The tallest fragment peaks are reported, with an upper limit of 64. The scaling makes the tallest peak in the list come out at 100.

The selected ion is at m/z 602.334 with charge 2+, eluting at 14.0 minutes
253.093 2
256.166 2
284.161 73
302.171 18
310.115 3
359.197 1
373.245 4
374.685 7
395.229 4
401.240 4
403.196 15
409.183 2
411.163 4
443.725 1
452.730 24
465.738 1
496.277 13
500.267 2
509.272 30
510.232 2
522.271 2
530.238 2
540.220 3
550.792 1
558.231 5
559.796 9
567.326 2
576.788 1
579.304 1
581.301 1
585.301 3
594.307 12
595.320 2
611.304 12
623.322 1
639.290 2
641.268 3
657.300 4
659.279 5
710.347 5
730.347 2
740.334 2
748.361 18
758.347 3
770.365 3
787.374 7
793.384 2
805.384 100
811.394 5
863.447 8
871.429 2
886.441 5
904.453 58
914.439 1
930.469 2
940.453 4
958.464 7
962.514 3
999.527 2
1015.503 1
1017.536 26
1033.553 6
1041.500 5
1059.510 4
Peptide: AVAVDSGVTSVAK, probability 90%
Modified residues: none | Molecular formula: C51H90N14O19 | Calculated mass: 1202.6507 Da | Bond coverage: 3 of 12 | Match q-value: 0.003
Ions assigned: y9 (863.447) | y10 (962.514) | y11 (1033.553)
Likely interfering peptide: STLVGHDTFTK, 2+, precursor 603.31. Ions: b3 (302.171) | y3 (395.229) | b4 (401.240) | y4 (496.277) | b6 (595.320) | y5 (611.304) | b7 (710.347) | y6 (748.361) | y7 (805.384) | b8 (811.394) | y8 (904.453) | b9 (958.464) | y9 (1017.536) | b10 (1059.510)

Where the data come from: The sample was digested using trypsin. Which instrument and fragmentation? Orbitrap Exploris 480 and HCD.